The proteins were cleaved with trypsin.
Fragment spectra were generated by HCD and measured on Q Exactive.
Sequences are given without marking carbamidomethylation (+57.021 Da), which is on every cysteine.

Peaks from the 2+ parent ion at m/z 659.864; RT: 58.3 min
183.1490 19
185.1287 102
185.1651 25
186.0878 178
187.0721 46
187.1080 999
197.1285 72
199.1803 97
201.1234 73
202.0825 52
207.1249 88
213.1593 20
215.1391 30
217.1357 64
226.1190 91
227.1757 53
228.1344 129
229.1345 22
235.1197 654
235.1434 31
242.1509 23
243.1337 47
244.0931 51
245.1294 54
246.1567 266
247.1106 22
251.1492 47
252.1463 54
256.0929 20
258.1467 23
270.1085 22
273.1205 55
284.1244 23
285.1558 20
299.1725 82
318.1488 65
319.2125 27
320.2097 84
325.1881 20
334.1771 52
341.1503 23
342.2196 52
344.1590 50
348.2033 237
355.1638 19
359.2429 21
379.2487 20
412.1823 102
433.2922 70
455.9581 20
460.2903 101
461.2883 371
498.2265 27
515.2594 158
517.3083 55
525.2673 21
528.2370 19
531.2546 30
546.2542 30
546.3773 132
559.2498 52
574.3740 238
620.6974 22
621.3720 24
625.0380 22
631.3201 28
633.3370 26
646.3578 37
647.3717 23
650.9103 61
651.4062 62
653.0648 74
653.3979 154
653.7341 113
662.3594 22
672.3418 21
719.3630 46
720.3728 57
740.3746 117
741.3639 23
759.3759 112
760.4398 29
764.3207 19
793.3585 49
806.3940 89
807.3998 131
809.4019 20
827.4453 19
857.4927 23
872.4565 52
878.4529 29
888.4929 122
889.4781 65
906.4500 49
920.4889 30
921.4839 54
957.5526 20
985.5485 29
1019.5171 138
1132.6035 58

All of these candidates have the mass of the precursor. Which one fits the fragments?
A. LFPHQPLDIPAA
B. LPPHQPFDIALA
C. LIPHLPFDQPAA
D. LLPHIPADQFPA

D, which is LLPHIPADQFPA. The b and y ions that match come to 2 for A, 0 for B, 4 for C and 7 for D.

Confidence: 98%
Marked peaks:
y2: 187.11
a2: 199.18
b2: 227.18
int(PAD): 284.12
y3: 334.18
int(LPH): 348.20
int(PADQ): 412.18
a4: 433.29
b4: 461.29
a5: 546.38
y5-H2O: 559.25
b5: 574.37
int(PHIPAD): 631.32
b8: 857.49
a9: 957.55
b9: 985.55